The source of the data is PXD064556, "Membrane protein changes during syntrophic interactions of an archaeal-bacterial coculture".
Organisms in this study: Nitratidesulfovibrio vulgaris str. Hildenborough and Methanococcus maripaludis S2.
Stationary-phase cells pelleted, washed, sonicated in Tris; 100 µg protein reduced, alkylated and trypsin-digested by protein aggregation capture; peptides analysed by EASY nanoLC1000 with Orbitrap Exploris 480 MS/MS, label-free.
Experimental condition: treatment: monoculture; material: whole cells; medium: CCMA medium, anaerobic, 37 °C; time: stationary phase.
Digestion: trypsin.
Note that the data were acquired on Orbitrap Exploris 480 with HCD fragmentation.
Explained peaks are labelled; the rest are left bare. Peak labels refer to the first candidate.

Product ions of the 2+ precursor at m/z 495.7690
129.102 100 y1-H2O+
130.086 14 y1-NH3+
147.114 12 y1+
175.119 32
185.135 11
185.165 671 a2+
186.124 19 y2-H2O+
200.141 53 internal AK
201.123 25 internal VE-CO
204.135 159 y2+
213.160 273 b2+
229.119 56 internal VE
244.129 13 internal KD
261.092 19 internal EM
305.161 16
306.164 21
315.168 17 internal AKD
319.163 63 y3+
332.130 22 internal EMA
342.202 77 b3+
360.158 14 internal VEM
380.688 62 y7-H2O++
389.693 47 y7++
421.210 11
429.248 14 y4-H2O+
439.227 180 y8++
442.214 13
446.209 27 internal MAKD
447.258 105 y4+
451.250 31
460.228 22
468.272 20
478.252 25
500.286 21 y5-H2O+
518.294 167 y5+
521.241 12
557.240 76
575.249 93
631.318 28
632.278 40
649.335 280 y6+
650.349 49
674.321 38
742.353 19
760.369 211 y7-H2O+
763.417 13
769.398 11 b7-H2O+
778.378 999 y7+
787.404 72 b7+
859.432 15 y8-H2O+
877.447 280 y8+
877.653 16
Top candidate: IVEMAKDGK, probability 99%
PTMs: none
Theoretical neutral mass: 989.5216 Da
Error: +1.9 ppm
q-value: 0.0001
Protein: Small ribosomal subunit protein uS15 (rps15, Q6LWX5)
Residues: 37-45
Organism: Methanococcus maripaludis
Observed mass: 989.523 Da